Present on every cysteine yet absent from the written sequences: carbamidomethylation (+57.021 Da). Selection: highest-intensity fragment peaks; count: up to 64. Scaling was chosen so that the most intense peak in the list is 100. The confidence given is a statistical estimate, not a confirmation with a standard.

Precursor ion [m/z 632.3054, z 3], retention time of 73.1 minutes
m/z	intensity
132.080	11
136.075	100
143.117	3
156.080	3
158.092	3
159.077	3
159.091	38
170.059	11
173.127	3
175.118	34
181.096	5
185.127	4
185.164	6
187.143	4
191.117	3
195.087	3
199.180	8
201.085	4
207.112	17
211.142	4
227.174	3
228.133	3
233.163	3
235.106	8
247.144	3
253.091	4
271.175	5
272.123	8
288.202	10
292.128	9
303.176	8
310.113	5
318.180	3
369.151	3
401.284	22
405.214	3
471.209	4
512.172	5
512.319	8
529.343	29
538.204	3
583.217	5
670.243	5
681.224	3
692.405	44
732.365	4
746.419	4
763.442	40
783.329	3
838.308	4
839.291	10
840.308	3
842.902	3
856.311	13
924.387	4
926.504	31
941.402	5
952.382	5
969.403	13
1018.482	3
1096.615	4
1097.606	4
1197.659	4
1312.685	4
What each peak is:
- 136.075: imm(Y)
- 158.092: y1-NH3
- 159.077: int(TG)
- 159.091: imm(W)
- 175.118: y1
- 195.087: int(GH)
- 199.180: int(LL-CO)
- 207.112: int(YA-CO)
- 227.174: int(LL)
- 235.106: int(YA)
- 253.091: int(HD)
- 271.175: y2-NH3
- 288.202: y2
- 292.128: int(YQ)
- 310.113: int(DGH)
- 401.284: y3
- 405.214: int(YQL)
- 512.319: y4-NH3
- 529.343: y4
- 583.217: b5
- 692.405: y5
- 746.419: y6-NH3
- 763.442: y6
- 838.308: b8-H2O
- 856.311: b8
- 926.504: y7
- 941.402: a9
- 969.403: b9
- 1096.615: y9
- 1197.659: y10
- 1312.685: y11
Candidate peptides:
1. WSDGHDTGIYAYQLLR - high
Calculated monoisotopic mass: 1893.9010 Da; Error: -3.5 ppm; Matched intensity: 76%; Bonds covered: 11 of 15; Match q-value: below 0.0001; Protein: Gamma-butyrobetaine hydroxylase-like N-terminal domain-containing protein (NITMOv2_3423, A0A0K2GFS4); Species: Nitrospira moscoviensis

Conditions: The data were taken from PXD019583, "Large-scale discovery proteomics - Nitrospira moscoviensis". Sample organism: Nitrospira moscoviensis. Experimental condition: run type: fraction series; strain: M-1; genome: NZ_CP011801.1; material: cells; medium: NOB mineral salts medium with nitrite; setting: membrane bioreactor, steady state; extract: soluble protein fraction, high pH reversed-phase fractionated; fraction: high pH fraction 6. enzyme=trypsin. The instrument in this experiment was Q Exactive.